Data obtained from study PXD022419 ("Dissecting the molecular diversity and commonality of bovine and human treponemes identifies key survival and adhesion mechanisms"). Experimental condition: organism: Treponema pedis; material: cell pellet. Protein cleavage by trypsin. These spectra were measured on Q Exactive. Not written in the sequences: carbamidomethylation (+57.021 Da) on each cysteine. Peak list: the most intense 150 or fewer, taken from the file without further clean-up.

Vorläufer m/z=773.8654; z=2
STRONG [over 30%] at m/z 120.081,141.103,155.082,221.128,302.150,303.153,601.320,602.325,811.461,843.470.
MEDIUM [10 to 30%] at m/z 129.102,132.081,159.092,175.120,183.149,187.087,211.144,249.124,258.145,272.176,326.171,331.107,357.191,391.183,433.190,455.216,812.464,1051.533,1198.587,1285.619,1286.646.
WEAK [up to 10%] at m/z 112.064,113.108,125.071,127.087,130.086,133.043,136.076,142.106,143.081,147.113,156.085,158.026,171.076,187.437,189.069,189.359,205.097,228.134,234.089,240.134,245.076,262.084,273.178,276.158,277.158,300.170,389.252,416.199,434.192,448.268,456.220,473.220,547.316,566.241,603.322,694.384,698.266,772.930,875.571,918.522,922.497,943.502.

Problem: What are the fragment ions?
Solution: y1+ 175.120, y3+ 389.252, y5+ 547.316, y6+ 694.384, y8+ 922.497, y9+ 1051.533, y10+ 1198.587, y11+ 1285.619, b2+ 262.084, b3-H2O+ 331.107, a1+ 133.043, a2+ 234.089, imm F 120.081

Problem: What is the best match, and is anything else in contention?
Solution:
* CTSFEDLFSAITR 99%

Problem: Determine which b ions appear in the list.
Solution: b2.

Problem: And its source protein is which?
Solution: Iron-sulfur cluster-binding protein (TPE_1115, S6A3J3, Treponema pedis), residues 139 to 151.

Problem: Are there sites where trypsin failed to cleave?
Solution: There are none.